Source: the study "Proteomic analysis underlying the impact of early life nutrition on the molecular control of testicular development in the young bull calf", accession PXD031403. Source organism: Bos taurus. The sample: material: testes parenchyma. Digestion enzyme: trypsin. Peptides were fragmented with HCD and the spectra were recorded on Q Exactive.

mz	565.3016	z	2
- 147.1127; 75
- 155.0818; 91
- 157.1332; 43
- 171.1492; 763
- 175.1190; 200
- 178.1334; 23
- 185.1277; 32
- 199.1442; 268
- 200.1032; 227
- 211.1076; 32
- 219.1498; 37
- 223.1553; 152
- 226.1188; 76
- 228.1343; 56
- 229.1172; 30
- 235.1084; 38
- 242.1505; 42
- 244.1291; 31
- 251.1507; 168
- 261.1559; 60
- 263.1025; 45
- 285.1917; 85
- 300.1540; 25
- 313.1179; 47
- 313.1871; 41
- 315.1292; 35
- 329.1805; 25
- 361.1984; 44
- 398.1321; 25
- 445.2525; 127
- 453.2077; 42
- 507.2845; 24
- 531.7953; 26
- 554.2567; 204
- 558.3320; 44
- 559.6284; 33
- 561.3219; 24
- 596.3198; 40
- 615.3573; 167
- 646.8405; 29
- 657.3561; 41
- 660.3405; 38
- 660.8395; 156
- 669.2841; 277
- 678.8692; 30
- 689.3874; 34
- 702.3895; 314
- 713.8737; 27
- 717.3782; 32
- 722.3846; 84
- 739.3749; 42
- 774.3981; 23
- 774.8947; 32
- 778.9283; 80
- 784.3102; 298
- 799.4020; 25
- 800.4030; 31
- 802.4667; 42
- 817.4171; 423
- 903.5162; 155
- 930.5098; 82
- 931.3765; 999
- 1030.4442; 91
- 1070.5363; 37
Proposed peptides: {"AGALDSGLGNVR": 0.99}
Mods: none; Matched intensity: 28%; Backbone bonds with an ion: 7 of 11; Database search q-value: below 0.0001; Protein match: Basement membrane-specific heparan sulfate proteoglycan core protein (LAMA1, F1MEG3); Location: 1886-1897; Precursor neutral mass: 1128.589 Da
Labelled peaks: 175.1190 is y1, 200.1032 is b3, 242.1505 is internal-GAL, 285.1917 is a4, 300.1540 is internal-ALD, 313.1871 is b4, 445.2525 is y4, 554.2567 is b7-H2O, 558.3320 is y5, 615.3573 is y6, 702.3895 is y7, 799.4020 is y8-H2O, 817.4171 is y8
Looks chimeric with: VQTLQTALEK, 2+, precursor 565.82. Ions: 147.1127 is y1, 228.1343 is b2, 329.1805 is b3, 561.3219 is y5, 689.3874 is y6, 802.4667 is y7, 903.5162 is y8